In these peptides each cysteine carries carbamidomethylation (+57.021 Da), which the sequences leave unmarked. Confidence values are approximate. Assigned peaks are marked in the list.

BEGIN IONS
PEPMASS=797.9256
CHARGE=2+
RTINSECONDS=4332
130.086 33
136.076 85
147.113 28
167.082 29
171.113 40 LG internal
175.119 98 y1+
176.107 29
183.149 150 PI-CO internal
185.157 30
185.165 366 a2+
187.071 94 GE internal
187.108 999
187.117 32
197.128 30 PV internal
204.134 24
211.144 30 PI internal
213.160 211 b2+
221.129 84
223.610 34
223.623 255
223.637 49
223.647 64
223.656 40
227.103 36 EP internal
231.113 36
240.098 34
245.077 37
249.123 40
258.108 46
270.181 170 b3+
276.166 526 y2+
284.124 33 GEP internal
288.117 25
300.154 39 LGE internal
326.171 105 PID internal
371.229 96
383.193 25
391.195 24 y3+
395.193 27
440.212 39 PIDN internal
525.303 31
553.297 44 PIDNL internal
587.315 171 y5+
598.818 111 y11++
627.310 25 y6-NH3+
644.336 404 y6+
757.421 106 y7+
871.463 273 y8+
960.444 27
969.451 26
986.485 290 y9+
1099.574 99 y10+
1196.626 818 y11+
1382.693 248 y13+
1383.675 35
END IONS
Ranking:
1) VLGEPIDNLGPVDTR: 0.99
PTMs: none; Formula: C69H115N19O24; Theoretical neutral mass: 1593.8362 Da; Mass error: +0.3 ppm; Matched intensity: 67%; Cleavages seen: 12 of 14; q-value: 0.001; Measured neutral mass: 1593.837 Da; Residues the ladder does not order: V1-L2, P11-V12

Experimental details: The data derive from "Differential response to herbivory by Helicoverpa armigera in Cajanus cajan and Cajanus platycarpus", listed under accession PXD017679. The analysed material came from Cajanus cajan. The sample was digested using trypsin. Source instrument: Q Exactive HF.